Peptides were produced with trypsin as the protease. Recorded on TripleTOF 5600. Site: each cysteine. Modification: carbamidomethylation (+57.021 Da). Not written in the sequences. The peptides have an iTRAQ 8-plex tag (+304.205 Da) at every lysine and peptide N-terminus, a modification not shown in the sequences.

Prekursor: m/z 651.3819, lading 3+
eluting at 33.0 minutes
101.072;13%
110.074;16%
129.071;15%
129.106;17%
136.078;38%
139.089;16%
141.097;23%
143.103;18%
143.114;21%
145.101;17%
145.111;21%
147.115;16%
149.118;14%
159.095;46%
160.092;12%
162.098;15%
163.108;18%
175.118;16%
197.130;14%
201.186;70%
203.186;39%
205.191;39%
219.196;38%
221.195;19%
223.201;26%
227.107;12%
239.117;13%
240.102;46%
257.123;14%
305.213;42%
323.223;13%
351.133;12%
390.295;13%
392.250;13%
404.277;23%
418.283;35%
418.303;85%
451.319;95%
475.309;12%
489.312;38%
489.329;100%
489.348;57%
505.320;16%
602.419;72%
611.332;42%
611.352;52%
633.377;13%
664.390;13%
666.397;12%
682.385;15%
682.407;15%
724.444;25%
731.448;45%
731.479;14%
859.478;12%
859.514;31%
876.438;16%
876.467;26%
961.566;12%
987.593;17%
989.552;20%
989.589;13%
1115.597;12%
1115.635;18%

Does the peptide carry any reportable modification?
No modification to report.

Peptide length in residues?
It has 11 residues.

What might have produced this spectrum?
LALEQQQLICK (confidence 99%)

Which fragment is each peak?
489.329,b(2)+
451.319,y(1)+
418.303,b(1)+
602.419,b(3)+
611.352,y(2)+
731.448,b(4)+
305.213,cleaved tag
859.514,b(5)+
724.444,y(3)+
1115.635,b(7)+
987.593,b(6)+
101.072,imm Q
390.295,a(1)+

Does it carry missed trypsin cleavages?
No.

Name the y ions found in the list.
y1, y2 and y3.